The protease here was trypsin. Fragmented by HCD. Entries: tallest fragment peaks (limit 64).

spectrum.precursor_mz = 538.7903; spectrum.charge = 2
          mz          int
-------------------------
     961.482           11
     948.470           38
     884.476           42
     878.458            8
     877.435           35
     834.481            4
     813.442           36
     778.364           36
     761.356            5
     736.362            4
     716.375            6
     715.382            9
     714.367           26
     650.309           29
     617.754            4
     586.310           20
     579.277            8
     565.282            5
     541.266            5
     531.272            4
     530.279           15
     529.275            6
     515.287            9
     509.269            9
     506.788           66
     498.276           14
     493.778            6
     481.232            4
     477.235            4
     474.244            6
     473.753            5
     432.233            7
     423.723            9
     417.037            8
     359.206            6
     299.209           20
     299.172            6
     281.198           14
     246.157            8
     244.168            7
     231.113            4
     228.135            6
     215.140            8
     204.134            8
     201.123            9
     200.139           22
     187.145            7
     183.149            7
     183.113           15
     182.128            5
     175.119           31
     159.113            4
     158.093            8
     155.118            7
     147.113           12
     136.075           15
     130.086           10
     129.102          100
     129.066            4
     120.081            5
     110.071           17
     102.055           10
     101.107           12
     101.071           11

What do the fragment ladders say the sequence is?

The neutral mass calculated from the precursor m/z 538.7903 and charge 2+ is 1075.566 Da.

y ladder as read from the C-terminus, with water plus a proton (19.018) as the base:
y1 175.119: +156.101 = R
y2 246.157: +71.038 = A
y3 432.233: +186.076 = W
y4 579.277: +147.044 = M(+15.99)
y5 650.309: +71.032 = A
y6 778.364: +128.055 = Q
y7 877.435: +99.071 = V
y8 948.470: +71.035 = A
Step from the last y ion to MH+: 128.10 = K

b-ion series, N-terminus onward, starting at 1.007 (a proton):
b2 200.139: +199.132 = tentatively A + K, order unknown
b3 299.209: +99.070 = V

It matches KAVQAM[Oxidation]WAR, which is 1075.560 Da by calculation.

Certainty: probable, 90%
Fragment matches: {"101.071": "Imm-Q", "101.107": "a1", "158.093": "y1-17", "175.119": "y1", "182.128": "b2-18", "183.113": "b2-17", "200.139": "b2", "246.157": "y2", "281.198": "b3-18", "299.172": "internal AVQ", "299.209": "b3", "432.233": "y3", "506.788": "parent-64^2", "530.279": "parent-17^2", "579.277": "y4", "586.310": "y5-64", "650.309": "y5", "714.367": "y6-64", "778.364": "y6", "877.435": "y7", "884.476": "y8-64", "948.470": "y8"}